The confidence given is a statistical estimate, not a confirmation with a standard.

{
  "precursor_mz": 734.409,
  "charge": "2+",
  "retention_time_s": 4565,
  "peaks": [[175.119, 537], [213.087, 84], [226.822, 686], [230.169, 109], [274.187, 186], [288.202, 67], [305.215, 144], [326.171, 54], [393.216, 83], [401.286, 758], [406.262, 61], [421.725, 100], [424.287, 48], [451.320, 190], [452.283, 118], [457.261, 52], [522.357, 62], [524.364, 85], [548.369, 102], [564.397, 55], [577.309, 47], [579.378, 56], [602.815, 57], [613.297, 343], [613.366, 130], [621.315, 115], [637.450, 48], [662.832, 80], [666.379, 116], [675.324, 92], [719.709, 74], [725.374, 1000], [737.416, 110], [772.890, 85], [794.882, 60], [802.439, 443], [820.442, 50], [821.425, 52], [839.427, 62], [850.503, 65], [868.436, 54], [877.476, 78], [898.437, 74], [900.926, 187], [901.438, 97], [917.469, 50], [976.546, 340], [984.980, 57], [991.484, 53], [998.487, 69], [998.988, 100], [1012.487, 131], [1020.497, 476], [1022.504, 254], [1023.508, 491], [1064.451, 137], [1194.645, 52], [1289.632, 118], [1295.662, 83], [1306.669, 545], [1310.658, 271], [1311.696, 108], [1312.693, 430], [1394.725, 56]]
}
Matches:
1) [+304.2071]-FVDALTNEVR (confidence 99%)
Modifications: a TMTpro tag on the N-terminus
Matched intensity: 18%
Backbone bonds with an ion: 7 of 9
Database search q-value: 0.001
Annotated peaks: 175.119 = y1; 274.187 = y2; 305.215 = cleaved tag; 393.216 = y7-17^2; 424.287 = a1; 452.283 = b1; 666.379 = b3; 737.416 = b4; 802.439 = y7; 850.503 = b5; 917.469 = y8; 1194.645 = b8

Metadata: The digest was prepared with trypsin. MS used: Orbitrap Fusion Lumos.